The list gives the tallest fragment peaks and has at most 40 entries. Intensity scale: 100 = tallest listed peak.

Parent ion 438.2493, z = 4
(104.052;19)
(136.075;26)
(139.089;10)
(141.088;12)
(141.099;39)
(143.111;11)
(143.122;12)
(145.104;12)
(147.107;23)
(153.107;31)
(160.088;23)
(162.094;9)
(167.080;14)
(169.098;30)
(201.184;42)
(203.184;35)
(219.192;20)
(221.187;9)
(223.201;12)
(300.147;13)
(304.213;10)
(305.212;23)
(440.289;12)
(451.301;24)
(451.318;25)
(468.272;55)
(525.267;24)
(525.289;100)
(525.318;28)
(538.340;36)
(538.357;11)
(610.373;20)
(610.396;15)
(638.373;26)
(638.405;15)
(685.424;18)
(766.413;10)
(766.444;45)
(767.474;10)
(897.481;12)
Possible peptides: {"(itraq8)-YGIQMPAFSK(itraq8)": "99%"}
Chemical formula: C67[13C]14H128N18[15N]2O20S; Calculated mass: 1748.9745 Da; Error: -3.6 ppm; Intensity explained: 42%; Measured neutral mass: 1748.968 Da; Residues whose order the peaks leave open: P6-A7
Labelled peaks: {"imm. M": 104.052, "imm. Y": 136.075, "intact tag": 305.212, "a1": 440.289, "y1": 451.318, "b1": 468.272, "b2": 525.289, "y2": 538.357, "a3": 610.396, "b3": 638.373, "y3": 685.424, "b4": 766.444, "b5": 897.481}

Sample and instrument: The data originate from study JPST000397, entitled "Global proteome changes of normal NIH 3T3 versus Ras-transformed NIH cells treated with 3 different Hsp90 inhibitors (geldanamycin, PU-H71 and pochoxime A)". The sample under study is from Mus musculus. The sample: material: cultured fibroblast cells; time: 24 h treatment; medium: DMEM with 10% fetal bovine serum; mixed in run: normal NIH-3T3 and Ras-transformed NIH-3T3 cells treated with vehicle (DMSO), geldanamycin, PU-H71 or pochoxime A. Digested with trypsin. Recorded on TripleTOF 5600.